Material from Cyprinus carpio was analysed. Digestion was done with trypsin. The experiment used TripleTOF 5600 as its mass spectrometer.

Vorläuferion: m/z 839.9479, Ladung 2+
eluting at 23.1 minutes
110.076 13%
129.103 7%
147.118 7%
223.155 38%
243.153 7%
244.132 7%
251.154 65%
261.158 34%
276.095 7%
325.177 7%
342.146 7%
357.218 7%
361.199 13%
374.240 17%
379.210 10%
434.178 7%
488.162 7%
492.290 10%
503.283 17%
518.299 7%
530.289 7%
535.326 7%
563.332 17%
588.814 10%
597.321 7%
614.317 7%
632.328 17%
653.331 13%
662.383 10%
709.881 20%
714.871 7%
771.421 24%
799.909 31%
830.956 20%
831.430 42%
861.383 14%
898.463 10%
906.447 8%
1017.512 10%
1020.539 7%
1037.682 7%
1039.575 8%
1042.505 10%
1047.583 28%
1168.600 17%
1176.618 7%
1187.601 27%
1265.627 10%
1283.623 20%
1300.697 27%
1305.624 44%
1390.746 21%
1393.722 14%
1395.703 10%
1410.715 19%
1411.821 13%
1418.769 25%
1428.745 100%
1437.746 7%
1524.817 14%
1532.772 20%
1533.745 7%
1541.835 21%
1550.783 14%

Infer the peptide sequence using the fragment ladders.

The precursor at m/z 839.9479, charge 2+, has a neutral mass of 1677.881 Da.

y ladder from the C-terminus, baseline water + proton = 19.018:
y2 261.158: +242.140 = maybe E + L/I, or K + N; order not shown
y3 374.240: +113.082 = L/I
y4 503.283: +129.043 = E
y5 632.328: +129.045 = E
y7 861.383: +229.055 = maybe D + N; order not shown
y 1187.601: +326.218 = a stretch of undetermined residues
y 1300.697: +113.096 = L/I
y 1428.745: +128.048 = Q
y 1541.835: +113.090 = L/I
Step from the final y ion to the whole peptide (MH+): 137.05 = H

Stepping through the b ions from the N-terminus, beginning from a proton (1.007):
b2 251.154: +250.147 = maybe H + L/I; order not shown
b3 379.210: +128.056 = Q
b4 492.290: +113.080 = L/I
b5 563.332: +71.042 = A
b 1047.583: +484.251 = a stretch of undetermined residues
b 1176.618: +129.035 = E
b 1532.772: +356.154 = a stretch of undetermined residues
Spacing between the final b ion and MH+ minus water: 128.11 = K

Between the cleavages of b 563.332 and y 861.383, by the precursor mass: 255.18 = maybe R + V; order not shown
Between the cleavages of b 1532.772 and y 261.158, by the precursor mass: 114.03 = N

These singly charged ions give only part of the sequence: HLQLA<gap 255.18><gap 229.055>EELNK. Mass does not tell L from I, so L stands for either.

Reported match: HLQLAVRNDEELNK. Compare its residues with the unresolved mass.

Gap 255.18 -> VR (255.170)
Gap 229.055 -> ND (229.070)
Calculated mass 1677.880 Da; observed 1677.881 Da.

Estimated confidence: confident, 99%
Marked peaks: 129.103 -> y(1)-H2O+, 223.155 -> a(2)+, 244.132 -> y(2)-NH3+, 251.154 -> b(2)+, 261.158 -> y(2)+, 357.218 -> y(3)-NH3+, 361.199 -> b(3)-H2O+, 374.240 -> y(3)+, 379.210 -> b(3)+, 488.162 -> NDEE internal, 492.290 -> b(4)+, 503.283 -> y(4)+, 563.332 -> b(5)+, 588.814 -> b(10)++, 614.317 -> y(5)-H2O+, 632.328 -> y(5)+, 653.331 -> b(11)++, 709.881 -> b(12)++, 714.871 -> y(12)++, 771.421 -> y(13)++, 830.956 -> prec-H2O++, 831.430 -> prec-NH3++, 861.383 -> y(7)+, 1017.512 -> y(8)+, 1047.583 -> b(9)+, 1176.618 -> b(10)+, 1187.601 -> y(10)+, 1300.697 -> y(11)+, 1410.715 -> y(12)-H2O+, 1428.745 -> y(12)+, 1524.817 -> y(13)-NH3+, 1532.772 -> b(13)+, 1541.835 -> y(13)+